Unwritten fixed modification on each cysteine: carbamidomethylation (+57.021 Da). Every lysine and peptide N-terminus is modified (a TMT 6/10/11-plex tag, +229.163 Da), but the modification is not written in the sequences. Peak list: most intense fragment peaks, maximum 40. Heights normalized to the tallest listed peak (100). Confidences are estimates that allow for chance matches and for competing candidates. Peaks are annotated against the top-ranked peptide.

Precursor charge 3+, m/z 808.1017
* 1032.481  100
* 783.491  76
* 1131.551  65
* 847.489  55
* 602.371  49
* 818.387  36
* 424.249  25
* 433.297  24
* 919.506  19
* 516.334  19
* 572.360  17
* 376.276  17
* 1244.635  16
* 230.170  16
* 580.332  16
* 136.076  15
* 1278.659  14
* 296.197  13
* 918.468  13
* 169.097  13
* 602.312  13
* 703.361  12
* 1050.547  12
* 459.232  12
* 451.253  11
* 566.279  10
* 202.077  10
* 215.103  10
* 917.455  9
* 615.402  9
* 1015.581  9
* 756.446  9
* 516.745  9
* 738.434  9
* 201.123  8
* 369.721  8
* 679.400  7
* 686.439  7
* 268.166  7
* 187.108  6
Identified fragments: 376.276 y1, 433.297 y2, 580.332 y3, 679.400 y4, 847.489 y6, 424.249 y6^2, 602.312 b3, 703.361 b4, 818.387 b5, 917.455 b6, 1032.481 b7, 1131.551 b8, 1244.635 b9, 516.334 y3-CH4SO, 615.402 y4-CH4SO, 686.439 y5-CH4SO, 783.491 y6-CH4SO, 1015.581 y8-CH4SO, 169.097 int. PA, 187.108 int. DV-CO, 201.123 int. VT, 215.103 int. DV, 268.166 int. PAV, 230.170 tag ion
What it could be:
#1 EGWTDVDVIVTMPAVM[Oxidation]GK (prob. 0.90)
Modifications: oxidation on M16; Calculated mass: 2421.2690 Da; Share of listed intensity explained: 71%; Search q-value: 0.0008; Observed mass: 2421.283 Da; Residues whose order the peaks leave open: E1-W3, V10-M12, P13-A14

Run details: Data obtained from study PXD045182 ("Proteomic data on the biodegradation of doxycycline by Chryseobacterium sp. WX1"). The sample was obtained from Chryseobacterium sp. P567. For digestion, trypsin was used. The mass spectrometer used was Orbitrap Exploris 480, with HCD as the fragmentation method.